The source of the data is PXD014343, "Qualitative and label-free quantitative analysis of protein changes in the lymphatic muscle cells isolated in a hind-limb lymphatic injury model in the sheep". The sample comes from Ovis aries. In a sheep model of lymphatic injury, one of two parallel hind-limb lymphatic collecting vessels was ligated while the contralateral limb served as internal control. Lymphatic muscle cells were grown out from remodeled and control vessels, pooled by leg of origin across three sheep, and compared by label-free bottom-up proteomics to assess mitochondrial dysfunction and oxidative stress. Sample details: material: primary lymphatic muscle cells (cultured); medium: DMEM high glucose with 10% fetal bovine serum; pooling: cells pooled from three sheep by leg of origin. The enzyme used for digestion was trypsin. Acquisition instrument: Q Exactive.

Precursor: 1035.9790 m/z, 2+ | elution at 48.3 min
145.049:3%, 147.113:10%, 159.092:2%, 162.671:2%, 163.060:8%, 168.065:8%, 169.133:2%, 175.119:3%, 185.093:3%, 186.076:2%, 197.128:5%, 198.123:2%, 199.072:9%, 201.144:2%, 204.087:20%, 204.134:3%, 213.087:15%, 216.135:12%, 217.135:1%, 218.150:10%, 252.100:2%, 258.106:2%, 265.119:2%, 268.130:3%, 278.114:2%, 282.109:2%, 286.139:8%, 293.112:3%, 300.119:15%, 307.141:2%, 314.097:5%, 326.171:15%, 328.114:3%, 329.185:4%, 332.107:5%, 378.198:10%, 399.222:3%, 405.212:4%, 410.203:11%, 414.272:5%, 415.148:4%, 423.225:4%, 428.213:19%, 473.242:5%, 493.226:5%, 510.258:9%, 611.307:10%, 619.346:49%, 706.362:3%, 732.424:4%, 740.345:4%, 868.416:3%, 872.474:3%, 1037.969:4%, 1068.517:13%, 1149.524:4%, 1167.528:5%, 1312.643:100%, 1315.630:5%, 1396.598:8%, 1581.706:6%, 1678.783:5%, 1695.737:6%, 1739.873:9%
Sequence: DTDPDSKPFSLQETYEAK [99%]
Intensity explained: 46%
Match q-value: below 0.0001
Measured neutral mass: 2069.943 Da
Peak annotations:
145.049:3% "none", 147.113:10% "y1", 159.092:2% "none", 162.671:2% "none", 163.060:8% "none", 168.065:8% "none", 169.133:2% "none", 175.119:3% "none", 185.093:3% "none", 186.076:2% "none", 197.128:5% "none", 198.123:2% "none", 199.072:9% "b2-H2O", 201.144:2% "none", 204.087:20% "none", 204.134:3% "none", 213.087:15% "none", 216.135:12% "none", 217.135:1% "none", 218.150:10% "y2", 252.100:2% "none", 258.106:2% "none", 265.119:2% "none", 268.130:3% "none", 278.114:2% "none", 282.109:2% "internal PDS-H2O", 286.139:8% "none", 293.112:3% "none", 300.119:15% "internal PDS", 307.141:2% "none", 314.097:5% "b3-H2O", 326.171:15% "none", 328.114:3% "internal DPD", 329.185:4% "y3-H2O", 332.107:5% "b3", 378.198:10% "none", 399.222:3% "none", 405.212:4% "none", 410.203:11% "none", 414.272:5% "none", 415.148:4% "internal DPDS", 423.225:4% "none", 428.213:19% "internal PDSK", 473.242:5% "none", 493.226:5% "y4-NH3", 510.258:9% "y4", 611.307:10% "y5", 619.346:49% "none", 706.362:3% "none", 732.424:4% "none", 740.345:4% "y6", 868.416:3% "y7", 872.474:3% "none", 1037.969:4% "none", 1068.517:13% "y9", 1149.524:4% "none", 1167.528:5% "none", 1312.643:100% "y11", 1315.630:5% "none", 1396.598:8% "none", 1581.706:6% "none", 1678.783:5% "none", 1695.737:6% "none", 1739.873:9% "y15"